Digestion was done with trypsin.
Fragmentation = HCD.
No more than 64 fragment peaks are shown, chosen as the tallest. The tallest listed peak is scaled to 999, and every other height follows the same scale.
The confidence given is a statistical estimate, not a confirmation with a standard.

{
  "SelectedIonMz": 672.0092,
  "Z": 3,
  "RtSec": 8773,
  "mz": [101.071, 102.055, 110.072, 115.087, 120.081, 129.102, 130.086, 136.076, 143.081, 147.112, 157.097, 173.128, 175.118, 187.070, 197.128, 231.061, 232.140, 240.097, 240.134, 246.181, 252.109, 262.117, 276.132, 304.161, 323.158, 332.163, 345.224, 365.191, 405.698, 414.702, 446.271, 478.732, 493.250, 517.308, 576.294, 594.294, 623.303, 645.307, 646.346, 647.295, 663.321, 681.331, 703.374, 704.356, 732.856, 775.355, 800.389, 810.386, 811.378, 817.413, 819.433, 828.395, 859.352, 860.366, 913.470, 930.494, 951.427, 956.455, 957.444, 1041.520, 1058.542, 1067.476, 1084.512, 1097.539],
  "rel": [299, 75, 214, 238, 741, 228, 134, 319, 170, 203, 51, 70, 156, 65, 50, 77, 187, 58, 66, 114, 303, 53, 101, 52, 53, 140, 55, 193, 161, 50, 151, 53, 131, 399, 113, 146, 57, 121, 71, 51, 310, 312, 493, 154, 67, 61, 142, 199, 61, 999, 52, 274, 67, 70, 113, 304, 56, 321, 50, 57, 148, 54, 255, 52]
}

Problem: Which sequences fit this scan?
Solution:
1. NHIQTSFQQLNGEATIGR: 99%

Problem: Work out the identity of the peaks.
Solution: {"imm(Q)": 101.071, "imm(E)": 102.055, "imm(H)": 110.072, "imm(F)": 120.081, "y1": 175.118, "int(GE)": 187.070, "y2": 232.140, "b2": 252.109, "int(FQ)": 276.132, "b6-H2O²⁺": 332.163, "y3": 345.224, "b3": 365.191, "b7-H2O²⁺": 405.698, "b7²⁺": 414.702, "y4": 446.271, "b8²⁺": 478.732, "b4": 493.250, "y5": 517.308, "b5": 594.294, "y6": 646.346, "b6-H2O": 663.321, "b6": 681.331, "y7": 703.374, "y8-NH3": 800.389, "b7-H2O": 810.386, "b7-NH3": 811.378, "y8": 817.413, "b7": 828.395, "y9-NH3": 913.470, "y9": 930.494, "b8": 956.455, "y10-NH3": 1041.520, "y10": 1058.542, "b9-NH3": 1067.476, "b9": 1084.512}

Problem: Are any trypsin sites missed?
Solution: The peptide contains none.